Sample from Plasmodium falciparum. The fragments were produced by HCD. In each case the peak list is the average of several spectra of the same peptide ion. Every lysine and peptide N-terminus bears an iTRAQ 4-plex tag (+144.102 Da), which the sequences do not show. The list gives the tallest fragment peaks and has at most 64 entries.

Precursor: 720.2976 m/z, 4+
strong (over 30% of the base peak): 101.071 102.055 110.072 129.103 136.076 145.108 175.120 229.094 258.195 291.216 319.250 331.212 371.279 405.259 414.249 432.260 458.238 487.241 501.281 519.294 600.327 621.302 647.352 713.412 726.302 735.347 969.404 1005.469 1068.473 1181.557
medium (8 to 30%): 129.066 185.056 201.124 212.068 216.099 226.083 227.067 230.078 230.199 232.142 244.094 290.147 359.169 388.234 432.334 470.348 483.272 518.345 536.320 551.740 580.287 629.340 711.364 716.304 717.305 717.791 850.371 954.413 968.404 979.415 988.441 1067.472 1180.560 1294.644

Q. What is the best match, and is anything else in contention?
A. SVTSQQDDIIHS[Phospho]HEEDNYVS[Phospho]DR
Confidence: 99%

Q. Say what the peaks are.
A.
ion	m/z
imm. Q	101.071
imm. E	102.055
imm. H	110.072
imm. Y	136.076
intact tag	145.108
y1	175.120
b1	232.142
y2	290.147
b2	331.212
y3-98	359.169
b3-18	414.249
b3	432.260
y4-98	458.238
b4-18	501.281
b4	519.294
y5-98	621.302
b5-18	629.340
b5	647.352
y6-98	735.347
y7-98	850.371
y8-98	979.415
b8-17	988.441
b8	1005.469

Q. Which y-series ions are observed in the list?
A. y1 and y2.

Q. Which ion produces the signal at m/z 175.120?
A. m/z 175.120 is labelled y1, which refers to the last residue (R), charge 1+.

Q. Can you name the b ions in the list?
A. b1, b2, b3, b4, b5 and b8.